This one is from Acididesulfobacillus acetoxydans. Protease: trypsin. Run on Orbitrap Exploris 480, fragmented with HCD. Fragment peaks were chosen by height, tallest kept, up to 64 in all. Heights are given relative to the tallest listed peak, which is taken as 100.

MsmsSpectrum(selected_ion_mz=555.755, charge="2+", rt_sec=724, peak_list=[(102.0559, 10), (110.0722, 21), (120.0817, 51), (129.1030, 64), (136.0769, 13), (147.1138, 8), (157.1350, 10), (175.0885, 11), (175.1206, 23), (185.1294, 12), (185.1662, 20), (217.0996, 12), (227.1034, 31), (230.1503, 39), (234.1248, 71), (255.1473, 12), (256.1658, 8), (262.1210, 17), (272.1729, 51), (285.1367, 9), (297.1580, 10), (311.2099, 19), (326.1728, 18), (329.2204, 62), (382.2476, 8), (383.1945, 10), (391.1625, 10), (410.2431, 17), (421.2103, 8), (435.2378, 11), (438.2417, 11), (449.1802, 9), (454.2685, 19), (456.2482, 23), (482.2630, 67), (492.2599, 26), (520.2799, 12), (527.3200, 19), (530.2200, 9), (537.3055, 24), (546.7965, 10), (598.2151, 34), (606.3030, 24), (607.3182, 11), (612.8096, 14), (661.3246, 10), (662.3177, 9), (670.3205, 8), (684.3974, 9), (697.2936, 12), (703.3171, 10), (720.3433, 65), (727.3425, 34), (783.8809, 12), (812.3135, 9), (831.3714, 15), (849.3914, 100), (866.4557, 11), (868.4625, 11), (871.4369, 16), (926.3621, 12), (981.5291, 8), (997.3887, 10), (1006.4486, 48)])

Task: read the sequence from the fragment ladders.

The precursor's neutral mass is 1109.495 Da, given m/z 555.755 and charge 2+.

y ions: C-terminus first, starting mass water plus a proton (19.018):
y1 175.1206: +156.1028 = R
y2 272.1729: +97.0523 = P
y3 435.2378: +163.0649 = Y
y4 492.2599: +57.0221 = G
y5 606.3030: +114.0431 = N
y6 720.3433: +114.0403 = N
y7 849.3914: +129.0481 = E
Beyond the last y ion, up to the whole peptide (MH+): 261.11 = a gap (could be F + N, in either order)

b series, N-terminal residue first, counted from a proton (1.007):
b2 262.1210: +261.1137 = a gap (could be F + N, in either order)
b3 391.1625: +129.0415 = E

Partial sequence: [261.1137 Da]ENNGYPR.

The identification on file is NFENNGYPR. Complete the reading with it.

261.1137 = NF (calculated 261.111)
Whole peptide: calculated 1109.489 Da, measured 1109.495.

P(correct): 0.99
Annotation: 102.06: immonium E; 120.08: immonium F; 136.08: immonium Y; 175.12: y1; 234.12: a2; 255.15: y2-NH3; 262.12: b2; 272.17: y2; 391.16: b3; 435.24: y3; 449.18: NNGY internal; 492.26: y4; 606.30: y5; 703.32: y6-NH3; 720.34: y6; 831.37: y7-H2O; 849.39: y7